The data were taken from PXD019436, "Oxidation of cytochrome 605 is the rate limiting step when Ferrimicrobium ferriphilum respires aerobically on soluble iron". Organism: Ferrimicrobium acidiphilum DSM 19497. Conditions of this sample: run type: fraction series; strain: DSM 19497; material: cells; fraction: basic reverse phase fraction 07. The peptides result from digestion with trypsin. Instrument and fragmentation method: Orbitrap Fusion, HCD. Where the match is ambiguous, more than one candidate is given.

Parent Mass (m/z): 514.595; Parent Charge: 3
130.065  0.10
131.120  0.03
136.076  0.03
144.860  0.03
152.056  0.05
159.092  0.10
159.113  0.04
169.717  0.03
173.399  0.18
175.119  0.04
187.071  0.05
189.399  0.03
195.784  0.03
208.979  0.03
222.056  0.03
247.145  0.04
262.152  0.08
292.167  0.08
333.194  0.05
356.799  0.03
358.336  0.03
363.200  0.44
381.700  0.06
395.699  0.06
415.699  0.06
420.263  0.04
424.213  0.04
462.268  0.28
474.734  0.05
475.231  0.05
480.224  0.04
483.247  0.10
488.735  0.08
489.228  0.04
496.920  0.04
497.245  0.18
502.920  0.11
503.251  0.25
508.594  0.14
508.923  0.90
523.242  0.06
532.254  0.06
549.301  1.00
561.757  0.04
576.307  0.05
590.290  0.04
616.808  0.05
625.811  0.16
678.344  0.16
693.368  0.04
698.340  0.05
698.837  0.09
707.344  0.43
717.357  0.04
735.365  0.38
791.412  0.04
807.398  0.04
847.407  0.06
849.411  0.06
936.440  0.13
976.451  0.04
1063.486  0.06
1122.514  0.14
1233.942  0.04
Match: KYKWSNGESVTSR (confident)
PTMs: none; Calculated monoisotopic mass: 1540.7634 Da; Cleavages seen: 12 of 12; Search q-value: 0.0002; Species: Ferrimicrobium acidiphilum; Measured neutral mass: 1540.763 Da
Matched peaks: 549.30 -> y5, 508.92 -> prec-17(3+), 363.20 -> y3, 707.34 -> y12(2+), 735.37 -> y7, 462.27 -> y4, 497.25 -> b8(2+), 625.81 -> y11(2+), 678.34 -> y6, 1122.51 -> y10, 508.59 -> prec-18(3+), 936.44 -> y9, 159.09 -> W immonium, 698.84 -> y12-17(2+), 488.74 -> b8-17(2+), 292.17 -> b2, 262.15 -> y2, 849.41 -> y8, 395.70 -> b6-17(2+), 1063.49 -> b9-17, 847.41 -> b7-17, 698.34 -> y12-18(2+), 187.07 -> int. GE, 616.81 -> y11-18(2+), 717.36 -> y7-18, 424.21 -> b7-17(2+), 420.26 -> b3, 590.29 -> b10(2+), 693.37 -> b5, 976.45 -> b8-17, 175.12 -> y1, 136.08 -> Y immonium